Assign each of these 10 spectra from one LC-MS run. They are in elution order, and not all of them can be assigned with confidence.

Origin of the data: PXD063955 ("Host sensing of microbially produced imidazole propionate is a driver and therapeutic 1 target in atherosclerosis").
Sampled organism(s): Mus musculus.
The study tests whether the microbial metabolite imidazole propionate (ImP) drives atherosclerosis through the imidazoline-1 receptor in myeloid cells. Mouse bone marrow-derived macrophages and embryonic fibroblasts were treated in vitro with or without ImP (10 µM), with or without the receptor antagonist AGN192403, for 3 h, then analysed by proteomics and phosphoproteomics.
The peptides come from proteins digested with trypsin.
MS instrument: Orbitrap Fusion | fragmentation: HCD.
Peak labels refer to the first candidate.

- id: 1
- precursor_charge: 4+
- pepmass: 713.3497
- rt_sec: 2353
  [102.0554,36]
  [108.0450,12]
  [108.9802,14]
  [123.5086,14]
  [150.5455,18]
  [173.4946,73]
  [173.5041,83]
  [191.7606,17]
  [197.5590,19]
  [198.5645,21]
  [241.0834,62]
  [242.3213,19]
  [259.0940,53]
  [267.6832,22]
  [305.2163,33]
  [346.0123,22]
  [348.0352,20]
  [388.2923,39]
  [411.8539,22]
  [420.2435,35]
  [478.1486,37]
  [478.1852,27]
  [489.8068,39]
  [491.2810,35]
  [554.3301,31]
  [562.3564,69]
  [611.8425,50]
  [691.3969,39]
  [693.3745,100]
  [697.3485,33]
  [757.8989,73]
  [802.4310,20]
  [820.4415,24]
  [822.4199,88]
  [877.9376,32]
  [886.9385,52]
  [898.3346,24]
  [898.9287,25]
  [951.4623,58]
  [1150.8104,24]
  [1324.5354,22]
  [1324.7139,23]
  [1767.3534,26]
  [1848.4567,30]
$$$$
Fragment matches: y6 2+ 489.8068, y7 2+ +E 554.3301, y8 2+ +D 611.8425, y9 2+ +Y 693.3745, y10 2+ +E 757.8989, y11 2+ +E 822.4199, y12 2+ +E 886.9385, y13 2+ +E 951.4623, b2 +K(+304.21)E 562.3564, b3 +E 691.3969, b4 +E 820.4415, y12-H2O 2+ 877.9376, b4-H2O 802.4310, EE-H2O internal 241.0834, EE internal 259.0940, imm(E) 102.0554, intact tag 305.2163
Leading candidate: K(+304.21)EEEEEEEEYDEGSNLK(+304.21)R (0.99)
Mass error: -0.1 ppm | Taxon: Mus musculus | Order not shown by the fragments: K1-E2, G13-R18

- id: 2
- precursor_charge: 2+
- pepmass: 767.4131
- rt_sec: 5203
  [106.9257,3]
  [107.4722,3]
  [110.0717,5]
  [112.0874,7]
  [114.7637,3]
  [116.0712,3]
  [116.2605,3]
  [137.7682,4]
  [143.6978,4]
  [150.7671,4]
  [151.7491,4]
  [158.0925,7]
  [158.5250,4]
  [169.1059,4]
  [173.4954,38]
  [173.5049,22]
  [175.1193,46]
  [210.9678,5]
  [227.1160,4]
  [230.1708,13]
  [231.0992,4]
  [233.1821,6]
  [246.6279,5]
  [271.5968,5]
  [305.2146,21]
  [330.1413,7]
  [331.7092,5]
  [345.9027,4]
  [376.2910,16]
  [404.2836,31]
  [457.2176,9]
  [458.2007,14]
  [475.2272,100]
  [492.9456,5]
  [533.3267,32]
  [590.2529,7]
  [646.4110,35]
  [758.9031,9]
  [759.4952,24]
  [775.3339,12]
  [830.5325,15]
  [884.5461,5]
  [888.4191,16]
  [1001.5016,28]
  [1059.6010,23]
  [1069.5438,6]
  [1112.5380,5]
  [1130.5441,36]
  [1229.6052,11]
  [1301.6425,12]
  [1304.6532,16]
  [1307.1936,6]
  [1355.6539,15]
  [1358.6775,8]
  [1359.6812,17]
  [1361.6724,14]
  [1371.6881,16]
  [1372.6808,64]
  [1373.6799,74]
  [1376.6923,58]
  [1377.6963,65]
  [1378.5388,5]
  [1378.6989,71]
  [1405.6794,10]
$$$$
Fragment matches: y1 +R 175.1193, y4 +QGN(+0.98) 475.2272, y5 +D 590.2529, y7 +AN 775.3339, y8 +I 888.4191, y9 +I 1001.5016, y10 +E 1130.5441, b1 +(+304.21)-V 404.2836, b2 +E 533.3267, b3 +I 646.4110, b4 +I 759.4952, b5 +A 830.5325, b7 +ND 1059.6010, y1-NH3 158.0925, y3-NH3 330.1413, y4-H2O 457.2176, y4-NH3 458.2007, y10-H2O 1112.5380, a1 376.2910, parent-NH3 2+ 758.9031, imm(R-NH3) 112.0874, intact tag 305.2146
Leading candidate: (+304.21)-VEIIANDQGN(+0.98)R (0.98)
Mass error: -0.2 ppm | Order not shown by the fragments: Q8-N10

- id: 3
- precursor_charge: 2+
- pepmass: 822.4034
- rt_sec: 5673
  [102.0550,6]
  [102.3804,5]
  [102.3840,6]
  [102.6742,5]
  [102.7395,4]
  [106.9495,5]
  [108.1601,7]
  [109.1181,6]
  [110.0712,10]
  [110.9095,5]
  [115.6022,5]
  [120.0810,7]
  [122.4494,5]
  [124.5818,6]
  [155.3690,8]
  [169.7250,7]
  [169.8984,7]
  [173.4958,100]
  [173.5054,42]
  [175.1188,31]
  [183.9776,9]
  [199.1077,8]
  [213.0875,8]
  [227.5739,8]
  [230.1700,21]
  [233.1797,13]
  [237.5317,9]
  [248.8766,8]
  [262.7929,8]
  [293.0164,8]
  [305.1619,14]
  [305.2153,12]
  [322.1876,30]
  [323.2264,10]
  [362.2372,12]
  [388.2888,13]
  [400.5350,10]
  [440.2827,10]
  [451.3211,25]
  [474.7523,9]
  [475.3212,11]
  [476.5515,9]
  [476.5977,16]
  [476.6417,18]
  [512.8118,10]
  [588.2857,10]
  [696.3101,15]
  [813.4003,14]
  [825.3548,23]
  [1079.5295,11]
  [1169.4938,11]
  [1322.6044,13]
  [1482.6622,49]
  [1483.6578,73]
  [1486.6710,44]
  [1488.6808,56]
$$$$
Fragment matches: y1 +R 175.1188, y2 +F 322.1876, y5 +MNE 696.3101, y6 +Q(+0.98) 825.3548, y9 +SQE 1169.4938, b1 +(+304.21)-G 362.2372, b2 +I 475.3212, b7 1079.5295, b9 +NE 1322.6044, y2-NH3 305.1619, parent-H2O 2+ 813.4003, imm(E) 102.0550, imm(F) 120.0810, intact tag 305.2153
Leading candidate: (+304.21)-GISQEQ(+0.98)MNEFR (0.98)
Mass error: -1.4 ppm | Taxon: Mus musculus | Order not shown by the fragments: S3-E5, N8-E9

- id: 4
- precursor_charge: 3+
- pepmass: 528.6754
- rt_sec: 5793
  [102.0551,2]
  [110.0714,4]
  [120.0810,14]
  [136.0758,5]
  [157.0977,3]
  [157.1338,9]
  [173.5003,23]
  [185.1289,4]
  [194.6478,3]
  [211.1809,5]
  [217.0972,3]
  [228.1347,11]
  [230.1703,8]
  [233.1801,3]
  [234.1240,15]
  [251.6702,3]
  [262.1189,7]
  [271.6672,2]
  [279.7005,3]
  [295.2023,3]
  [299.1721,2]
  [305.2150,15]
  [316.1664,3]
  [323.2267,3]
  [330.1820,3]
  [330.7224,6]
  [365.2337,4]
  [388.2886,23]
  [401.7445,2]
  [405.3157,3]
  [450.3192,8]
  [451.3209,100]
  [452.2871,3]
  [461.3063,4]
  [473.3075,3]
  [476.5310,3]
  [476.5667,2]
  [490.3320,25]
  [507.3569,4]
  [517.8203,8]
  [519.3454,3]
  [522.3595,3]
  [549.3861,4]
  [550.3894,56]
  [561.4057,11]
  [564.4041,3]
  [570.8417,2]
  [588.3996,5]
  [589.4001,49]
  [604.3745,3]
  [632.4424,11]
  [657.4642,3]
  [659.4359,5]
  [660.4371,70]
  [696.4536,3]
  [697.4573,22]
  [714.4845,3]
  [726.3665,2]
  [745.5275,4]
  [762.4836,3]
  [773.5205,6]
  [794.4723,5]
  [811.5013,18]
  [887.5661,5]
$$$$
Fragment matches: y1 +K(+304.21) 451.3209, y2 +V 550.3894, y3 +F 697.4573, y4 +N 811.5013, b2 +K(+304.21)G 490.3320, b3 +V 589.4001, b3 2+ 295.2023, b4 +A 660.4371, b4 2+ 330.7224, b5 +I 773.5205, b6 +N 887.5661, b7 2+ +F 517.8203, y4-NH3 794.4723, b2-NH3 473.3075, a1 405.3157, a3 561.4057, a4 632.4424, a5 745.5275, GV internal 157.0977, AI-CO internal 157.1338, AI internal 185.1289, IN internal 228.1347, NF-CO internal 234.1240, NF internal 262.1189, AIN internal 299.1721, imm(F) 120.0810, intact tag 305.2150
Leading candidate: K(+304.21)GVAINFVK(+304.21) (0.85) or (+304.21)-KGVAINFVK(+304.21) (0.10)
Too few site-determining ions to place the modification firmly.
Mass error: -0.8 ppm | Order not shown by the fragments: K1-G2

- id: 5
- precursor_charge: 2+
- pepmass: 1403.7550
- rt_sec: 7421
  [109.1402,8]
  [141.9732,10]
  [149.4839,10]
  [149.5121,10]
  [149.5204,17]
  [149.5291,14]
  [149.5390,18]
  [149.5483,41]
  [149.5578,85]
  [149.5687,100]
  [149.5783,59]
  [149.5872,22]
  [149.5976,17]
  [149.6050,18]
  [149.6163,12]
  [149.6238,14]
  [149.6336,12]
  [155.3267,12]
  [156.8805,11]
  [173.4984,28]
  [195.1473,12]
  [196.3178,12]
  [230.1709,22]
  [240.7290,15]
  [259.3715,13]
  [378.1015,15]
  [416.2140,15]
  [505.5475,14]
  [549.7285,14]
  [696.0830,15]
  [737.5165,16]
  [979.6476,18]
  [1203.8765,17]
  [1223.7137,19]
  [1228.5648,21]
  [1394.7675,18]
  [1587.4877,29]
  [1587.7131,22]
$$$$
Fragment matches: y7 1228.5648, b1 +(+304.21)-K(+304.21) 737.5165, b3 +LE 979.6476, b5 +ED 1223.7137
Leading candidate: (+304.21)-K(+304.21)LEEDQIIMEDQNC(+57.02)K(+304.21) with an M+1 precursor (0.70)

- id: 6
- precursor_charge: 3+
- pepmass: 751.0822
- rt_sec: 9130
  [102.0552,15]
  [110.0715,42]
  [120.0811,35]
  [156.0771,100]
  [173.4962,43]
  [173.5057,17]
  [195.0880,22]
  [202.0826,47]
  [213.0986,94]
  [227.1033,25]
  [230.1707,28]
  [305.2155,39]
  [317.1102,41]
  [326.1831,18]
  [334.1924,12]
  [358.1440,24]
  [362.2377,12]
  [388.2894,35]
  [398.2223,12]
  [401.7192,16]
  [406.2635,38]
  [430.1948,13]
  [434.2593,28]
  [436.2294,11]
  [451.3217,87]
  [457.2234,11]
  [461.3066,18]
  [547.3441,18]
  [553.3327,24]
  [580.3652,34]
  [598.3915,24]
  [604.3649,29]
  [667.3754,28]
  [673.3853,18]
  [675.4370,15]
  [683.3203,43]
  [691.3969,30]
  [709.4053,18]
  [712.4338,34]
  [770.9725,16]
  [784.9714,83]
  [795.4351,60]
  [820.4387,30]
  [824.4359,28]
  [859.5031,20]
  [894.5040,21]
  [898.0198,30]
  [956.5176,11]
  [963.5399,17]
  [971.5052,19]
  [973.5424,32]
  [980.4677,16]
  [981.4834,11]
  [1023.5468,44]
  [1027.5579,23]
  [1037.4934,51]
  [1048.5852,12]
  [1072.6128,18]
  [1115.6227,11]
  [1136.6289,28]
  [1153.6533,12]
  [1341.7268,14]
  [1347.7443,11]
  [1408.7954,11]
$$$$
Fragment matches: y1 +H 156.0771, y2 +G 213.0986, y3 +I 326.1831, y4 +M 457.2234, y6 +PE 683.3203, y7 +K(+304.21) 1115.6227, b1 +(+304.21)-T 406.2635, b2 +F 553.3327, b3 +N 667.3754, b4 +Q 795.4351, b5 +V 894.5040, b6 +E 1023.5468, b7 +I 1136.6289, b8 2+ +K(+304.21) 784.9714, b10 2+ +PE 898.0198, b11 2+ +M 963.5399, b13 2+ +IG 1048.5852, y2-H2O 195.0880, PE internal 227.1033, PEM internal 358.1440, EIK(+304.21) internal 675.4370, imm(E) 102.0552, imm(H) 110.0715, imm(F) 120.0811, intact tag 305.2155
Leading candidate: (+304.21)-TFNQVEIK(+304.21)PEMIGH (0.99)
Mass error: -3.5 ppm | Taxon: Mus musculus | Order not shown by the fragments: P9-E10

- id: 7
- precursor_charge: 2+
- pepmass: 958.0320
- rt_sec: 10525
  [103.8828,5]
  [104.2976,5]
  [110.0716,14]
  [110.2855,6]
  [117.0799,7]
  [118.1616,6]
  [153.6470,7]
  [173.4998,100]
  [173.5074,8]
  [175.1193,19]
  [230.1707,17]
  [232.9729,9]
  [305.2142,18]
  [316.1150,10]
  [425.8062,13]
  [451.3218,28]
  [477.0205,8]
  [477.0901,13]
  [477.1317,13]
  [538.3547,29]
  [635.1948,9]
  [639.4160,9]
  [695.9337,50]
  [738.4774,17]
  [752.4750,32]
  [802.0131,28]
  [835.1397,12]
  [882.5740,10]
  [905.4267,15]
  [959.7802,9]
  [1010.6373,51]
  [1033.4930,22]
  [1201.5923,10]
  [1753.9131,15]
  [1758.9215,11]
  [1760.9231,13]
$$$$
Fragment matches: y1 +R 175.1193, y8 882.5740, y10 +GA 1010.6373, b6 905.4267, b8 +GA 1033.4930, b10 +PA 1201.5923, intact tag 305.2142
Leading candidate: (+304.21)-GNENAN(+0.98)GAPAITLLVR (0.70)

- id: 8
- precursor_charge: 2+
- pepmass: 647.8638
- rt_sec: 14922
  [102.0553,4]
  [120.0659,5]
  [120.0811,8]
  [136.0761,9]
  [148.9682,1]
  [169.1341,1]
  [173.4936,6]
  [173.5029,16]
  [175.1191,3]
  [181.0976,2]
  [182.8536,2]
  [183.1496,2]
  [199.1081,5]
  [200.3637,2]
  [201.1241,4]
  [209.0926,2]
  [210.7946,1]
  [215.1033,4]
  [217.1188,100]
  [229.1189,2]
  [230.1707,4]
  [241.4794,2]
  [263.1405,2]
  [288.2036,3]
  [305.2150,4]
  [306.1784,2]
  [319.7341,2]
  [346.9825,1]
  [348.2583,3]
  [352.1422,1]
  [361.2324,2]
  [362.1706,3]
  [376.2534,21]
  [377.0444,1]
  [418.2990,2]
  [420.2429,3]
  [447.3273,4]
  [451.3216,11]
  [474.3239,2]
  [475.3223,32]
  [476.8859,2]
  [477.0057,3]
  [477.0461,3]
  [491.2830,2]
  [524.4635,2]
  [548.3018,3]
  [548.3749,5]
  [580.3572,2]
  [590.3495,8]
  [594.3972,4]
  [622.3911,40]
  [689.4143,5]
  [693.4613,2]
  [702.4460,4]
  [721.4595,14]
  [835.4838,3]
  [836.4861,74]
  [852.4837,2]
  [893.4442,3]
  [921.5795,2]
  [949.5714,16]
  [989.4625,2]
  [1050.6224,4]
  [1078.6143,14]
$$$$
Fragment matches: y1 +T 120.0659, y2 +P 217.1188, b1 +(+304.21)-A 376.2534, b2 +V 475.3223, b3 +F 622.3911, b4 +V 721.4595, b5 +D 836.4861, b6 +L 949.5714, b7 +E 1078.6143, y1-H2O 102.0553, y2-H2O 199.1081, a1 348.2583, a2 447.3273, a3 594.3972, a4 693.4613, a6 921.5795, a7 1050.6224, DL-CO internal 201.1241, VD internal 215.1033, DL internal 229.1189, FVD internal 362.1706, imm(F) 120.0811, intact tag 305.2150
Leading candidate: (+304.21)-AVFVDLEPT (0.99)
Mass error: -0.8 ppm | Order not shown by the fragments: none

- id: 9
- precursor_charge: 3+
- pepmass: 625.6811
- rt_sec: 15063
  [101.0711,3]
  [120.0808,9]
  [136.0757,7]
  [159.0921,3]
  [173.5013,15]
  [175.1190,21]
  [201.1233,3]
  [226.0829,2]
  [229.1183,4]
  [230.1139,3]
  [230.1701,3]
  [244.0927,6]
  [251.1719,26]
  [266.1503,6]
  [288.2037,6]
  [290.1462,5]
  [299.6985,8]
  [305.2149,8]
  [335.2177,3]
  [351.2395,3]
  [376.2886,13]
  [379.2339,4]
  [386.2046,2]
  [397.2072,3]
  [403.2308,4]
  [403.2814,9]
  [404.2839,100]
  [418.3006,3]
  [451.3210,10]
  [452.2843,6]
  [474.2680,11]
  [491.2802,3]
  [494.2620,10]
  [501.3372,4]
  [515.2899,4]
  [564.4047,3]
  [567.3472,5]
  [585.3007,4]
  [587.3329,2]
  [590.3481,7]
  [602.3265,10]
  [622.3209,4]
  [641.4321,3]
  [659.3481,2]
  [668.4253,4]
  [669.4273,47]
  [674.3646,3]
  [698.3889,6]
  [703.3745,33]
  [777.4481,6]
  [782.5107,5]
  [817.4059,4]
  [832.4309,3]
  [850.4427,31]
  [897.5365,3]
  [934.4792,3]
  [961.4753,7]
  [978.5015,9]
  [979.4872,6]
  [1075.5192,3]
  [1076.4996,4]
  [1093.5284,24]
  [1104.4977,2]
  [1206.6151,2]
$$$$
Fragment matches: y1 +R 175.1190, y2 +D 290.1462, y3 +L 403.2308, y4 +A 474.2680, y5 +Q 602.3265, y6 +T 703.3745, y7 +F 850.4427, y8 +Q 978.5015, y9 +N(+0.98) 1093.5284, y10 +I 1206.6151, b1 +(+304.21)-V 404.2839, b2 +P 501.3372, b4 +PA 669.4273, b5 +I 782.5107, b6 +N(+0.98) 897.5365, y3-NH3 386.2046, y5-NH3 585.3007, y7-H2O 832.4309, y8-NH3 961.4753, y9-H2O 1075.5192, y9-NH3 1076.4996, a1 376.2886, a4 641.4321, IN(+0.98)-CO internal 201.1233, IN(+0.98) internal 229.1183, TQ internal 230.1139, N(+0.98)Q internal 244.0927, PPA internal 266.1503, PPAI internal 379.2339, PAIN(+0.98) internal 397.2072, PPAIN(+0.98) internal 494.2620, PPAIN(+0.98)Q internal 622.3209, imm(Q) 101.0711, imm(F) 120.0808, intact tag 305.2149
Leading candidate: (+304.21)-VPPAIN(+0.98)QFTQALDR (0.95)
Mass error: -0.4 ppm | Order not shown by the fragments: P3-A4

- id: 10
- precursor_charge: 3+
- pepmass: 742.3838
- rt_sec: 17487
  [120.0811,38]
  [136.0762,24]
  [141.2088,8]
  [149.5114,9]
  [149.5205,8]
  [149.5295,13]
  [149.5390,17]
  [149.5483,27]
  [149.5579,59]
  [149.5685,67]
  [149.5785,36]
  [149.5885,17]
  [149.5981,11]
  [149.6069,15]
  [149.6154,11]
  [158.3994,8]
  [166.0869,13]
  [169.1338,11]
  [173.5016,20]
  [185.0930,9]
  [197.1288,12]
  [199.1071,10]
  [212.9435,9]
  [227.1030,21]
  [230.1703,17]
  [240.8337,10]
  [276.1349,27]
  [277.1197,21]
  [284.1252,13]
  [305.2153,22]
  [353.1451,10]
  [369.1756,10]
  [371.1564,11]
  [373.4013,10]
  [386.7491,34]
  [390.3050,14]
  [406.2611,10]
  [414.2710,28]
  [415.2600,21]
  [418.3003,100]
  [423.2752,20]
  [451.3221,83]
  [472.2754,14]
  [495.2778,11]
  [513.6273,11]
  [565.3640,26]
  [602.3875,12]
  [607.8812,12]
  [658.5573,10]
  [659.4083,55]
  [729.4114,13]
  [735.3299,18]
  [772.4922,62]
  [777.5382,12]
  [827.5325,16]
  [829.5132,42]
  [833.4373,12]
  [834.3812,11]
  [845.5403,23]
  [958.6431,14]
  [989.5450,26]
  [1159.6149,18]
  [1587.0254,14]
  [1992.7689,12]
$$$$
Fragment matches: y1 +F 166.0869, y7 735.3299, b1 +(+304.21)-L 418.3003, b3 +PS 602.3875, b4 +G 659.4083, b5 +I 772.4922, b6 +G 829.5132, b7 +C(+57.02) 989.5450, y2-H2O 276.1349, y2-NH3 277.1197, b9-H2O 1159.6149, a1 390.3050, PEG internal 284.1252, SPEG internal 371.1564, STIL internal 415.2600, imm(F) 120.0811, intact tag 305.2153
Leading candidate: (+304.21)-LPSGIGC(+57.02)STILSPEGSAQF (0.90)
Mass error: -3.3 ppm | Taxon: Mus musculus | Order not shown by the fragments: P2-S3, S8-S12, P13-Q18